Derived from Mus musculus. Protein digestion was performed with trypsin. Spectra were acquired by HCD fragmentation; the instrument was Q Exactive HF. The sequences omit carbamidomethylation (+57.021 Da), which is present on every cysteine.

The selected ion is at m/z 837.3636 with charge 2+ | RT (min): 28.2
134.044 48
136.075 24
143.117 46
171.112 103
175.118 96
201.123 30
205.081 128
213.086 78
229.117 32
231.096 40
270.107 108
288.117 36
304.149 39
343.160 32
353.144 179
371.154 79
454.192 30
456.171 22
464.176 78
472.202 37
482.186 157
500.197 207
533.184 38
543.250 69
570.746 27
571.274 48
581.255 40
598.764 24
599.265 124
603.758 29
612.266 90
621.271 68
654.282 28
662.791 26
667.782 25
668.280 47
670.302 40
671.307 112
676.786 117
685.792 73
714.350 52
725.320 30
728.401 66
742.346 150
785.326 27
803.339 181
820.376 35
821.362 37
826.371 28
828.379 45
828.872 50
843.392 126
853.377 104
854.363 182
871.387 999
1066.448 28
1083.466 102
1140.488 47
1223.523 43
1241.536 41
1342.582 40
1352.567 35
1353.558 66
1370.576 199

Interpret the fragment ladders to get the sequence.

The neutral mass calculated from the precursor m/z 837.3636 and charge 2+ is 1672.713 Da.

Start at 19.018 (water plus a proton) and follow the y series from the C-terminus:
y1 134.044: +115.026 = D
y2 205.081: +71.037 = A
y3 304.149: +99.068 = V
y ion 803.339: +499.190 = a gap, left open
Taking the last y ion from MH+ leaves 870.38 = a gap, left open

From a start of one proton (1.007), the b ions read from the N-terminal end:
b ion 543.250: +542.243 = a gap, left open
b ion 671.307: +128.057 = Q
b ion 742.346: +71.039 = A
b ion 871.387: +129.041 = E
b ion 1083.466: +212.079 = a gap that may be D + P (this step gives no order)
b ion 1140.488: +57.022 = G
b ion 1241.536: +101.048 = T
b ion 1370.576: +129.040 = E
Subtracting water and the last b ion from MH+: 285.13 = a gap that may be E + R, or V + W (this step gives no order)

Putting the steps together: [542.243]QAE[212.079]GTEVAD. This is not a full sequence.

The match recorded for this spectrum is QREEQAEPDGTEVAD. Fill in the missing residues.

QREE accounts for the 542.243 gap (calc. 542.245).
PD accounts for the 212.079 gap (calc. 212.080).
Total: 1672.718 Da calculated, 1672.713 Da from the precursor.

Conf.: 99%
Assignments:
134.044 y(1)
143.117 int. VA-28
171.112 int. VA
201.123 int. EV-28
205.081 y(2)
213.086 int. PD
229.117 int. EV
231.096 int. TE
270.107 int. PDG
288.117 int. GTE
304.149 y(3)
371.154 int. PDGT
500.197 int. PDGTE
543.250 b(4)
570.746 b(10)^2+
599.265 int. PDGTEV
612.266 b(11)-18^2+
621.271 b(11)^2+
654.282 b(5)-17
671.307 b(5)
676.786 b(12)-18^2+
685.792 b(12)^2+
714.350 a(6)
725.320 b(6)-17
742.346 b(6)
785.326 y(8)-18
803.339 y(8)
843.392 a(7)
853.377 b(7)-18
854.363 b(7)-17
871.387 b(7)
1066.448 b(9)-17
1083.466 b(9)
1140.488 b(10)
1223.523 b(11)-18
1241.536 b(11)
1342.582 a(12)
1352.567 b(12)-18
1353.558 b(12)-17
1370.576 b(12)